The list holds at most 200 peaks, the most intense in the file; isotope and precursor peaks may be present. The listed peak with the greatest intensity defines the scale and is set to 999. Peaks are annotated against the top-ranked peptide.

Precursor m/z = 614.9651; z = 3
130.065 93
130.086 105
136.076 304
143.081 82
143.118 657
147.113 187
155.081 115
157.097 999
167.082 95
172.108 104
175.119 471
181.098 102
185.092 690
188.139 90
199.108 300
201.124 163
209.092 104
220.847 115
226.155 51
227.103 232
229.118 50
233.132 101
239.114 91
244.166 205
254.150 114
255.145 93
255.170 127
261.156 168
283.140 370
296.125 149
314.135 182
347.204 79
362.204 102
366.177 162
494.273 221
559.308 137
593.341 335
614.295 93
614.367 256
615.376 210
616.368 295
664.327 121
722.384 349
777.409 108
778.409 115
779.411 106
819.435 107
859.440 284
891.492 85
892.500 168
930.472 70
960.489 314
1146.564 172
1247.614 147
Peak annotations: 155.081 int PG, 157.097 a2, 167.082 b2-18, 175.119 y1, 185.092 b2, 199.108 int PE-28, 201.124 int EV-28, 209.092 int PE-18, 227.103 int PE, 229.118 int EV, 239.114 int TH, 283.140 int PGQ, 296.125 b3-18, 314.135 b3, 347.204 y3, 366.177 int HEV, 494.273 y4, 593.341 y5, 722.384 y6, 859.440 y7, 960.489 y8, 1146.564 y9, 1247.614 y10
Leading candidate: SPEPGQTWTHEVFTAR
Estimated confidence: 0.99
Other candidates: nothing close
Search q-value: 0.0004

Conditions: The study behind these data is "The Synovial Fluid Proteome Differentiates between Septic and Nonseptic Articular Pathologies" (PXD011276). Material from Equus caballus was analysed. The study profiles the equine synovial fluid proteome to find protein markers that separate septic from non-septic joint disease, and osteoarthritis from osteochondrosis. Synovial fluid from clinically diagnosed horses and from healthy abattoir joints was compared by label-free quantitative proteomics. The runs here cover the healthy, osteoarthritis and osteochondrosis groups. Proteolysis was carried out with trypsin. Data acquired on Q Exactive.